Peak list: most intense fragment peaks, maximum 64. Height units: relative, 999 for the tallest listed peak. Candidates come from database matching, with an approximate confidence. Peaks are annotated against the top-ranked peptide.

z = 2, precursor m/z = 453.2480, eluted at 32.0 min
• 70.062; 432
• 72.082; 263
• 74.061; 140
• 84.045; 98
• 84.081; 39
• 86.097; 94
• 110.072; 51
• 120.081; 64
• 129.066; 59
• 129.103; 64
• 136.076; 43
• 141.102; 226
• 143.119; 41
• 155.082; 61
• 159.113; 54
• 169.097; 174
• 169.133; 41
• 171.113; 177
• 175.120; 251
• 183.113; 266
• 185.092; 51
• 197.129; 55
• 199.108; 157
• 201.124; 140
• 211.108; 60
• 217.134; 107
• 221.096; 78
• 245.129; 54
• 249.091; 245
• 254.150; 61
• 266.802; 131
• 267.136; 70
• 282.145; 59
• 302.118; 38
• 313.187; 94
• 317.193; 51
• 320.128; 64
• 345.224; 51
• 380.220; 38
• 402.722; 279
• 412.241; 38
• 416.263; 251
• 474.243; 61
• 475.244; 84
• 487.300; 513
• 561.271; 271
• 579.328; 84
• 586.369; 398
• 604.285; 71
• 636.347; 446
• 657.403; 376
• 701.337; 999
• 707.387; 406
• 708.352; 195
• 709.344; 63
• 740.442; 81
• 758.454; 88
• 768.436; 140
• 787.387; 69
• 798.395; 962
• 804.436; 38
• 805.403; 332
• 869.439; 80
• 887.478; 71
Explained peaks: 175.12 = y1, 317.19 = y3, 416.26 = y4, 579.33 = y5, 636.35 = y6, 707.39 = y7, 804.44 = y8, 402.72 = y8(2+), 199.11 = b2, 74.06 = a1, 171.11 = a2, 72.08 = immonium V, 136.08 = immonium Y
Possible identities:
- TPAGYVAAR, 0.99
Modifications: none
Molecular formula: C40H64N12O12
Calculated monoisotopic mass: 904.4767 Da
Mass error: +5.3 ppm
Backbone bonds with an ion: 7 of 8
Protein: Transmembrane 9 superfamily member 2 (TM9SF2, Q99805)
Organism: Homo sapiens
Order not fixed by the main ion series: none

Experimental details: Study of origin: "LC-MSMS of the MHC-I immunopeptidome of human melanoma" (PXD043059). The specimen is from Homo sapiens. Sample details: extract: MHC class I immunoprecipitated peptides. Enzyme field: none; sample not digested. The data come from orbitrap.